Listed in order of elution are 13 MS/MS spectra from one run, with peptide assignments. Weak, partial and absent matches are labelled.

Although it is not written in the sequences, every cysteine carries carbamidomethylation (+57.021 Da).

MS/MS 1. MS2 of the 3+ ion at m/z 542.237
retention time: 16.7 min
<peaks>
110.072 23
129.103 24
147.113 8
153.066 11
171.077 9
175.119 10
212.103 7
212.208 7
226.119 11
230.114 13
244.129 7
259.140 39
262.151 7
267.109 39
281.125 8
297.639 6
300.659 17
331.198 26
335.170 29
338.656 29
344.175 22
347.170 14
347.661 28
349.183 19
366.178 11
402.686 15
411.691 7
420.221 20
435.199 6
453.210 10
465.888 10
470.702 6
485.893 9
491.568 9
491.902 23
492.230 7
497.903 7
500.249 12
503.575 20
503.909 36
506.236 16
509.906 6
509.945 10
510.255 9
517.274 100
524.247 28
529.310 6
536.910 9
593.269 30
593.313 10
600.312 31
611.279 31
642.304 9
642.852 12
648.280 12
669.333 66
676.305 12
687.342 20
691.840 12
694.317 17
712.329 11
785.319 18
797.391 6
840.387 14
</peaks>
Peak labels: 110.072 H immonium, 175.119 y(1), 212.103 internal TQ-H2O, 230.114 internal TQ, 259.140 y(5) 2+, 262.151 y(2), 267.109 b(2), 300.659 y(6)-H3PO4 2+, 344.175 y(7)-H3PO4 2+, 347.661 b(7)-H2O 2+, 349.183 y(3), 366.178 b(3), 411.691 b(8)-H2O 2+, 420.221 y(4), 435.199 b(4)-H2O, 453.210 b(4), 500.249 y(5)-NH3, 506.236 b(5)-H2O, 517.274 y(5), 524.247 b(5), 593.269 b(6)-H2O, 600.312 y(6)-H3PO4, 611.279 b(6), 687.342 y(7)-H3PO4, 694.317 b(7)-H2O, 712.329 b(7), 785.319 y(7), 840.387 b(8)
Best candidate: HEVSASTQST(+79.97)PASSR (98%)
Chemical formula: C61H102N21O29P
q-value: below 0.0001

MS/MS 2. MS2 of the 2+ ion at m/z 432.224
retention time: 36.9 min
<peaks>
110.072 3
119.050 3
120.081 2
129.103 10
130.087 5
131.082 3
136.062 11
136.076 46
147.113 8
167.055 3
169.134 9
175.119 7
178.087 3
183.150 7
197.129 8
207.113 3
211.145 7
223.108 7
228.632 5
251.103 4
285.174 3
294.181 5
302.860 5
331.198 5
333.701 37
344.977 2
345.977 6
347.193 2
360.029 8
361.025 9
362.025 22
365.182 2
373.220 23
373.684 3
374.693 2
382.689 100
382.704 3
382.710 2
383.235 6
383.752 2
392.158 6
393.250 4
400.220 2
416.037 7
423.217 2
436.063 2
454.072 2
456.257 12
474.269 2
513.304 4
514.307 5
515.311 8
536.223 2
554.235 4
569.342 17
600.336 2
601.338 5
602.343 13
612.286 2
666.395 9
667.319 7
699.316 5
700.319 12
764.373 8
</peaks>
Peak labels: 169.134 a(2), 175.119 y(1), 183.150 internal PL-CO, 197.129 b(2), 211.145 internal PL, 228.632 y(4)-H3PO4 2+, 285.174 y(5)-H3PO4 2+, 333.701 y(6)-H3PO4 2+, 373.220 y(3), 373.684 y(6)-H2O 2+, 382.689 y(6) 2+, 383.235 p-H3PO4 2+, 392.158 internal PLT(+79.97), 393.250 b(4)-H3PO4, 423.217 p-H2O 2+, 456.257 y(4)-H3PO4, 536.223 y(4)-H2O, 554.235 y(4), 569.342 y(5)-H3PO4, 666.395 y(6)-H3PO4, 667.319 y(5), 764.373 y(6)
Best candidate: VPLT(+79.97)PTR (99%)
Chemical formula: C35H63N10O13P
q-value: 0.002

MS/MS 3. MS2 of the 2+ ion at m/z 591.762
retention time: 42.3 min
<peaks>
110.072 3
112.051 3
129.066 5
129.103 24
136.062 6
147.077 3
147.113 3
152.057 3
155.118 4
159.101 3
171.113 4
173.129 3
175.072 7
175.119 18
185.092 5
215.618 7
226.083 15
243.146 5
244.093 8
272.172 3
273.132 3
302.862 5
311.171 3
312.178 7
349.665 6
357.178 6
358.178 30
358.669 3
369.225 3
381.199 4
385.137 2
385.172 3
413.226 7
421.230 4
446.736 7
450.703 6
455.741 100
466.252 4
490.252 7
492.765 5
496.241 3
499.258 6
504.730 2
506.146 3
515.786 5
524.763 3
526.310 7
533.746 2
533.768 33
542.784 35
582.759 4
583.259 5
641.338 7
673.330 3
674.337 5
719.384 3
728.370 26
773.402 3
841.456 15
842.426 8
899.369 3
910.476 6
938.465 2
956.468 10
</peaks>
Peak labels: 110.072 H immonium, 147.077 a(2), 175.072 b(2), 175.119 y(1), 244.093 b(3)-H3PO4, 312.178 y(2), 357.178 b(4)-H3PO4, 413.226 y(3), 421.230 y(7) 2+, 455.741 y(8)-H3PO4 2+, 499.258 y(9)-H3PO4 2+, 504.730 y(8) 2+, 526.310 y(4), 582.759 p-H2O 2+, 583.259 p-H2O 2+ isotope, 641.338 y(5), 728.370 y(6), 841.456 y(7), 910.476 y(8)-H3PO4
Best candidate: SSS(+79.97)LSDLTHR (99%)
Chemical formula: C44H76N15O21P
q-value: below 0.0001

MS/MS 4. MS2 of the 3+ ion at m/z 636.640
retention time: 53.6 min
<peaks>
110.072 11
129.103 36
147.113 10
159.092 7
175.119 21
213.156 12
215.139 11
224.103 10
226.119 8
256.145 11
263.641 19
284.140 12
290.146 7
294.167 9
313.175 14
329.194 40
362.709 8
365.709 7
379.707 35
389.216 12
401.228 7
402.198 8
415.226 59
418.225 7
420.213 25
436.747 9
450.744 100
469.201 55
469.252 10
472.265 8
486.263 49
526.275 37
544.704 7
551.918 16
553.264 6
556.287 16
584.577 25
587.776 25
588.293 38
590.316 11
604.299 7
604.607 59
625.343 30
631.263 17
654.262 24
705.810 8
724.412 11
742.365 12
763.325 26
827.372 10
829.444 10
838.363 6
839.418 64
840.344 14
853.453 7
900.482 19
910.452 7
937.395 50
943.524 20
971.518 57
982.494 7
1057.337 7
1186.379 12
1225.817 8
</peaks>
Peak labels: 110.072 H immonium, 159.092 W immonium, 175.119 y(1), 226.119 internal PQ, 256.145 internal PW-CO, 284.140 internal PW, 294.167 b(2), 329.194 y(3), 379.707 b(7) 2+, 415.226 b(8) 2+, 420.213 y(8)-H3PO4 2+, 450.744 b(9) 2+, 469.201 y(8) 2+, 469.252 y(5)-H3PO4, 486.263 b(10) 2+, 526.275 b(11)-NH3 2+, 556.287 y(6)-H3PO4, 590.316 b(5), 654.262 y(6), 742.365 y(7)-H3PO4, 829.444 b(8), 839.418 y(8)-H3PO4, 840.344 y(7), 900.482 b(9), 910.452 y(9)-H3PO4, 937.395 y(8), 943.524 a(10), 971.518 b(10)
Best candidate: HRPQAPAAAAPWSAS(+79.97)PGR (98%)
Chemical formula: C80H123N28O25P
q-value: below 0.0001

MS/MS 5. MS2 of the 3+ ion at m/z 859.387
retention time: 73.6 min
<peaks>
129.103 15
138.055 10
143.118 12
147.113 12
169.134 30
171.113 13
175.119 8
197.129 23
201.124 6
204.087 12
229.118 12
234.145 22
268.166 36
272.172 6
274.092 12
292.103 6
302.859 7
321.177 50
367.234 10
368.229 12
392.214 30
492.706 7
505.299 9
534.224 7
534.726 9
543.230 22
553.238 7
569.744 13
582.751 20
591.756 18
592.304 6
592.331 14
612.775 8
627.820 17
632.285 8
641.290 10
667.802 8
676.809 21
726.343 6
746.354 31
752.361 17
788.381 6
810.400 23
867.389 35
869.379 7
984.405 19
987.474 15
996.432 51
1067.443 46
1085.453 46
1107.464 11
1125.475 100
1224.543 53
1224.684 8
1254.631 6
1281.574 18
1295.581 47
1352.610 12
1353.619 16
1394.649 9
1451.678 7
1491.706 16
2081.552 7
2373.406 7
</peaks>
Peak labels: 129.103 y(1)-H2O, 143.118 internal VA-CO, 147.113 y(1), 169.134 internal PV-CO, 171.113 internal VA, 197.129 internal PV, 201.124 internal IS, 229.118 internal VE, 234.145 y(2), 268.166 internal PVA, 321.177 y(3), 367.234 internal PVAV, 368.229 b(4)-H3PO4, 392.214 y(4), 492.706 b(9) 2+, 505.299 y(5), 534.224 b(10)-H2O 2+, 534.726 b(10)-H2O 2+ isotope, 543.230 b(10) 2+, 553.238 b(5), 582.751 b(11)-H2O 2+, 591.756 b(11) 2+, 592.304 b(12)-H3PO4 2+, 592.331 y(6), 612.775 y(11) 2+, 627.820 b(13)-H3PO4 2+, 632.285 b(12)-H2O 2+, 641.290 b(12) 2+, 667.802 b(13)-H2O 2+, 676.809 b(13) 2+, 726.343 b(14) 2+, 746.354 y(14) 2+, 752.361 y(7), 867.389 y(8), 869.379 b(8), 984.405 b(9), 987.474 b(10)-H3PO4, 996.432 y(9), 1067.443 b(10)-H2O, 1085.453 b(10), 1107.464 y(10)-H2O, 1125.475 y(10), 1224.543 y(11), 1254.631 b(13)-H3PO4, 1281.574 b(12), 1295.581 y(12), 1352.610 b(13), 1353.619 b(13) isotope, 1394.649 y(13), 1451.678 b(14), 1491.706 y(14)
Best candidate: KGS(+79.97)ISSTQDTPVAVEEDCSLASSK (60%) / KGSIS(+79.97)STQDTPVAVEEDCSLASSK (35%)
Same sequence; the site is what is uncertain.

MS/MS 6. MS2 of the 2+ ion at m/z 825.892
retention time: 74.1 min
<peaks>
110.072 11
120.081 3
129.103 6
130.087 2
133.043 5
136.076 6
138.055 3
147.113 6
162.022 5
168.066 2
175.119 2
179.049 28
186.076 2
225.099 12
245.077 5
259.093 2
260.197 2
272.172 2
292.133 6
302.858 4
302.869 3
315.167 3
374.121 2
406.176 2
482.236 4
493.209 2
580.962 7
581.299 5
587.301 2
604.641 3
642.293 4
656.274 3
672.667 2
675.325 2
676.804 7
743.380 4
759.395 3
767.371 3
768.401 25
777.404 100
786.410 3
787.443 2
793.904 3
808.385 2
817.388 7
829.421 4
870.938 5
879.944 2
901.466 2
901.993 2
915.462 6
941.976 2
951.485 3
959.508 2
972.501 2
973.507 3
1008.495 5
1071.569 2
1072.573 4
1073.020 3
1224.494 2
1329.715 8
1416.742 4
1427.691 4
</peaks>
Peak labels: 110.072 H immonium, 129.103 y(1)-H2O, 130.087 y(1)-NH3, 147.113 y(1), 225.099 b(2), 260.197 y(2), 482.236 b(5), 587.301 y(5)-NH3, 767.371 b(8), 901.466 y(8)-H3PO4, 972.501 y(9)-H3PO4, 1071.569 y(10)-H3PO4
Best candidate: HSSGIVADLS(+79.97)EQSLK (65%) / HSSGIVADLSEQS(+79.97)LK (30%)
Same sequence; the site is what is uncertain.

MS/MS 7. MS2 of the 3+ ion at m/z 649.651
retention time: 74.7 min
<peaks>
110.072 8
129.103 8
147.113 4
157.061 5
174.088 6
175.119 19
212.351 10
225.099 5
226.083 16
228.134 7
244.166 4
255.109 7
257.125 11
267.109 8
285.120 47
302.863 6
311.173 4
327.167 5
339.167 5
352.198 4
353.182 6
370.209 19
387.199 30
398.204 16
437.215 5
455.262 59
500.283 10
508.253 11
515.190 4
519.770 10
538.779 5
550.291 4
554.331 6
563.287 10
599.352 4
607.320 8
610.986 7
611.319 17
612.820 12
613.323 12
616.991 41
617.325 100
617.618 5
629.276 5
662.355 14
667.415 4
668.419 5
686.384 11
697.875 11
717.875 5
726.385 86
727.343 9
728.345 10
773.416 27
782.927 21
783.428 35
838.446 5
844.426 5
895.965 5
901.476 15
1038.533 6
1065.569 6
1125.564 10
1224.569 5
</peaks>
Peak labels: 110.072 H immonium, 157.061 b(2)-H3PO4, 175.119 y(1), 225.099 internal SH, 228.134 internal GAV, 285.120 b(3)-H3PO4, 370.209 internal QIGA, 387.199 y(3), 398.204 b(4)-H3PO4, 500.283 y(4), 519.770 y(9) 2+, 538.779 b(11)-H3PO4 2+, 563.287 y(10) 2+, 599.352 y(5), 612.820 y(11) 2+, 613.323 y(11) 2+ isotope, 616.991 p-H3PO4 3+, 662.355 y(12) 2+, 686.384 y(6), 697.875 y(13) 2+, 717.875 y(14)-NH3 2+, 726.385 y(14) 2+, 773.416 y(7), 782.927 y(15) 2+, 783.428 y(15) 2+ isotope, 838.446 y(16)-NH3 2+, 901.476 y(8), 1038.533 y(9), 1125.564 y(10)
Best candidate: SS(+79.97)QIGAVVSHQSSVIPDR (55%) / S(+79.97)SQIGAVVSHQSSVIPDR (40%)
Same sequence; the site is what is uncertain.

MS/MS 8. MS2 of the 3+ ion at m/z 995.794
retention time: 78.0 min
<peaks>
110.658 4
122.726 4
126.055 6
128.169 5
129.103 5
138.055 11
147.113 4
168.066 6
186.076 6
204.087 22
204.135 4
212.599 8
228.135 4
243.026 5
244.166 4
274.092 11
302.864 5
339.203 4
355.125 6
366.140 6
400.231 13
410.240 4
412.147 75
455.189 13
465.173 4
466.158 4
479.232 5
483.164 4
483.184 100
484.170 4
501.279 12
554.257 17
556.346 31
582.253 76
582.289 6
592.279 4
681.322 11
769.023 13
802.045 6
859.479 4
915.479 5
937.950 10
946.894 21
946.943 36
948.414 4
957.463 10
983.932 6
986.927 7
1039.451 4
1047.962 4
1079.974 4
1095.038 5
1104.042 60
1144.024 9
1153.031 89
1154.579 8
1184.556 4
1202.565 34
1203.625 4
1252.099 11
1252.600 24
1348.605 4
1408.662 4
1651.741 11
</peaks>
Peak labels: 129.103 y(1)-H2O, 147.113 y(1), 228.135 internal GAV, 339.203 internal PLQ, 355.125 b(3), 410.240 internal PLQA, 412.147 b(4), 455.189 a(5), 465.173 b(5)-H2O, 466.158 b(5)-NH3, 479.232 y(8) 2+, 483.184 b(5), 554.257 a(6), 556.346 y(5), 582.253 b(6), 582.289 internal PLQAGD, 592.279 y(10) 2+, 681.322 b(7), 859.479 y(8)-H3PO4, 948.414 y(18) 2+, 957.463 y(8), 983.932 y(19) 2+, 1039.451 y(20)-NH3 2+, 1047.962 y(20) 2+, 1104.042 y(22)-H3PO4 2+, 1144.024 y(22)-H2O 2+, 1153.031 y(22) 2+, 1202.565 y(23) 2+, 1252.099 y(24) 2+, 1252.600 y(24) 2+ isotope, 1408.662 y(13)
Best candidate: (-17.03)-QENGAVVPLQAGDGEEGPAPEPHS(+79.97)PPSKK (90%)
Chemical formula: C125H194N35O48P
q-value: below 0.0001

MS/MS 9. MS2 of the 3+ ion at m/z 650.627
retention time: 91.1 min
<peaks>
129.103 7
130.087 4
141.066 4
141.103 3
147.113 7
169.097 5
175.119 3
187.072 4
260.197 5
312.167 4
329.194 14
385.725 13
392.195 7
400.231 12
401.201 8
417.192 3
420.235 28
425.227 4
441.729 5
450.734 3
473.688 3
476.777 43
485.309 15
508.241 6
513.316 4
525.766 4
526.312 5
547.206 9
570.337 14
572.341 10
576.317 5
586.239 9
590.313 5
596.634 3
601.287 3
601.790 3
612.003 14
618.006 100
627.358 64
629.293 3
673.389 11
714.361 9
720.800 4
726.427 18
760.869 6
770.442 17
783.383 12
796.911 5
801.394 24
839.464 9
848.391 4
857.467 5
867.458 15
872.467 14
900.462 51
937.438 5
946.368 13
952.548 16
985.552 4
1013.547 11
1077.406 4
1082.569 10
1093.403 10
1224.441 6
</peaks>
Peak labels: 175.119 y(1), 312.167 y(3)-NH3, 329.194 y(3), 400.231 y(4), 473.688 b(8) 2+, 513.316 y(5), 547.206 b(9) 2+, 570.337 y(6), 586.239 b(4), 627.358 y(7), 629.293 p-CH4SO 3+, 726.427 y(8), 857.467 y(9), 946.368 b(8), 1093.403 b(9), 1224.441 b(10)
Best candidate: RSY(+79.97)VSSGEM(+15.99)MVGGLAPGR (50%) / RS(+79.97)YVSSGEM(+15.99)MVGGLAPGR (35%) / RSYVS(+79.97)SGEM(+15.99)MVGGLAPGR (5%)
Same sequence; the site is what is uncertain.

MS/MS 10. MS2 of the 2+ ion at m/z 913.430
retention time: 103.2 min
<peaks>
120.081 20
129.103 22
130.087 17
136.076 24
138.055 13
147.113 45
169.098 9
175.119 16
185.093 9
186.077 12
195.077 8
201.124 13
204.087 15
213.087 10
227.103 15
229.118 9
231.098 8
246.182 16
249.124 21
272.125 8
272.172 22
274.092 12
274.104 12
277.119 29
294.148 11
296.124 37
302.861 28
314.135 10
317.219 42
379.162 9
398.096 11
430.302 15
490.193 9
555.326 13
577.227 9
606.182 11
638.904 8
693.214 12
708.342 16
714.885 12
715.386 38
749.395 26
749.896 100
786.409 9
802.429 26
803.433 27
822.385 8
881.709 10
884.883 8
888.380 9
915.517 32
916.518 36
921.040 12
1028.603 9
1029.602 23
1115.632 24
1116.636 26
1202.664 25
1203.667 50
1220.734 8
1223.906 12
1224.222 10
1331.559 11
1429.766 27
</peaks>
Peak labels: 129.103 y(1)-H2O, 130.087 y(1)-NH3, 147.113 y(1), 213.087 b(2)-H2O, 231.098 b(2), 246.182 y(2), 296.124 internal PES-H2O, 314.135 internal PES, 317.219 y(3), 398.096 b(3), 430.302 y(4), 606.182 b(5)-H2O, 693.214 b(6)-H2O, 714.885 y(13) 2+, 749.395 y(14)-H3PO4 2+, 802.429 y(7), 803.433 y(7) isotope, 915.517 y(8), 916.518 y(8) isotope, 1028.603 y(9), 1115.632 y(10), 1116.636 y(10) isotope, 1202.664 y(11)
Best candidate: ETS(+79.97)PESSLIQDEIAVK (99%)
Chemical formula: C74H125N18O33P
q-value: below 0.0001

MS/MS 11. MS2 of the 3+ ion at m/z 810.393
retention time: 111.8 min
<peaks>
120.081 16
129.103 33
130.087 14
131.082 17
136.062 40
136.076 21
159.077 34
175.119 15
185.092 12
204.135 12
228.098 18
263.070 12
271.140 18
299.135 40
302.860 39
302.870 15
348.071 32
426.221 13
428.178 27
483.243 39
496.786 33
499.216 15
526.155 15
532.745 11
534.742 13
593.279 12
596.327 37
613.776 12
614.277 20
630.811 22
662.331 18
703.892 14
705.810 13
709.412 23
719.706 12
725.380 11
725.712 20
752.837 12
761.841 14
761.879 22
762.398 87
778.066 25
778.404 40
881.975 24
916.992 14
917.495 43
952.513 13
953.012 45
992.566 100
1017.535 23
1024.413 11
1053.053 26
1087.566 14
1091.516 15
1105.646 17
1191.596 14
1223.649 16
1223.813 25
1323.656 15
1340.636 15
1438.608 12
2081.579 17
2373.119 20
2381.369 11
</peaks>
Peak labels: 131.082 a(2), 136.076 Y immonium, 159.077 b(2), 175.119 y(1), 228.098 b(3)-H3PO4, 299.135 b(4)-H3PO4, 426.221 y(4), 428.178 b(5)-H3PO4, 483.243 y(5), 496.786 y(10) 2+, 499.216 b(6)-H3PO4, 526.155 b(5), 596.327 y(6), 613.776 b(12)-H3PO4 2+, 709.412 y(7), 916.992 y(17) 2+, 952.513 y(18) 2+, 992.566 y(10), 1105.646 y(11)
Best candidate: SAS(+79.97)AEAANEIHYIPSVLIGGHGR (95%)
Chemical formula: C102H162N31O36P
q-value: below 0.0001

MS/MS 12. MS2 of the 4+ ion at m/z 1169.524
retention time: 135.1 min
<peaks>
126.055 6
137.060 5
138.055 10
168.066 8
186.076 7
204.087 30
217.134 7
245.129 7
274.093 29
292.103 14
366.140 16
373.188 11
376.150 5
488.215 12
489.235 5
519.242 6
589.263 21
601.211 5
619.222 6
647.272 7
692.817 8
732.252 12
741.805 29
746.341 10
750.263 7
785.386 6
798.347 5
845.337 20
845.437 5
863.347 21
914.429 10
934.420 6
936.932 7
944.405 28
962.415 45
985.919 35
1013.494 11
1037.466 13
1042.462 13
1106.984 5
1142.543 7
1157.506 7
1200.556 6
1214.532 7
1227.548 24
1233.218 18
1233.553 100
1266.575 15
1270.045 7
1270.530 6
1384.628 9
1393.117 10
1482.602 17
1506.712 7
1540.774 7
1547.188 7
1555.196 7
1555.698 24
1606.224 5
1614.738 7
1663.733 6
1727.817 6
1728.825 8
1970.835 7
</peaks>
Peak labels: 376.150 internal PDY, 489.235 internal LPDY, 519.242 y(4), 601.211 b(6)-H2O, 619.222 b(6), 692.817 y(12)-H3PO4 2+, 732.252 b(7)-H2O, 741.805 y(12) 2+, 750.263 b(7), 798.347 y(13) 2+, 845.337 b(8)-H2O, 845.437 y(7), 863.347 b(8), 934.420 a(9), 936.932 y(16)-H3PO4 2+, 944.405 b(9)-H2O, 962.415 b(9), 985.919 y(16) 2+, 1042.462 y(17) 2+, 1106.984 y(18) 2+, 1157.506 y(19) 2+, 1214.532 y(20) 2+, 1270.045 y(21)-NH3 2+, 1384.628 y(12)-H3PO4, 1482.602 y(12), 1555.196 y(26) 2+, 1555.698 y(26) 2+ isotope, 1663.733 b(15), 1970.835 y(16)
Best candidate: SESGEEMLVP(+15.99)FQDTPVEVEQNTELPDYLPEDES(+79.97)PTKEQDK (75%) / SESGEEMLVPFQDTP(+15.99)VEVEQNTELPDYLPEDES(+79.97)PTKEQDK (15%)
Same sequence; the site is what is uncertain.

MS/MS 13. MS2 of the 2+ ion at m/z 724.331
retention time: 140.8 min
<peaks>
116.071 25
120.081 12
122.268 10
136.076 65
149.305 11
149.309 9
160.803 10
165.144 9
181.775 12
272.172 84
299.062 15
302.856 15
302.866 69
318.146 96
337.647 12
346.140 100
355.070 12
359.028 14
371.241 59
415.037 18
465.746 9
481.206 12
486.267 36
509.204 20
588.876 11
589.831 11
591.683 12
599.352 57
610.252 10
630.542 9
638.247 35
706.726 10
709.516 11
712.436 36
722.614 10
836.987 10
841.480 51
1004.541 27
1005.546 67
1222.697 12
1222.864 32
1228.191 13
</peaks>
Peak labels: 136.076 Y immonium, 272.172 y(2), 346.140 b(3)-H3PO4, 371.241 y(3), 486.267 y(4), 509.204 b(4)-H3PO4, 599.352 y(5), 638.247 b(5)-H3PO4, 712.436 y(6), 841.480 y(7), 1004.541 y(8)
Best candidate: (+42.01)-AS(+79.97)YYEILDVPR (99%)
Chemical formula: C63H95N14O23P
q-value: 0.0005

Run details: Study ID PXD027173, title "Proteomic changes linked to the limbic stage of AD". The sample analysed here came from Homo sapiens. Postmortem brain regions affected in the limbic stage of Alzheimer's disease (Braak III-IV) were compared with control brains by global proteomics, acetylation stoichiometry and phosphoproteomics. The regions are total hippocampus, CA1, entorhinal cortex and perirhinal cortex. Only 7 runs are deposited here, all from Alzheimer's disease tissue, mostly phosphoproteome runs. Cryostat sections lysed in SDS/DTT, alkylated, ethanol precipitated; lysines chemically acetylated with NAS-d3 for global/acetylome, or Fe(III)-IMAC phosphopeptide enrichment; tryptic digestion; nanoLC C18 on Q Exactive HF-X, top20 or top15 DDA. Recorded for this sample: material: brain tissue, entorhinal cortex; clinical group: Alzheimer's disease (Braak stage III-IV); extract: Fe(III)-IMAC phosphopeptide enrichment. The sample was digested using trypsin. The fragments were produced by HCD.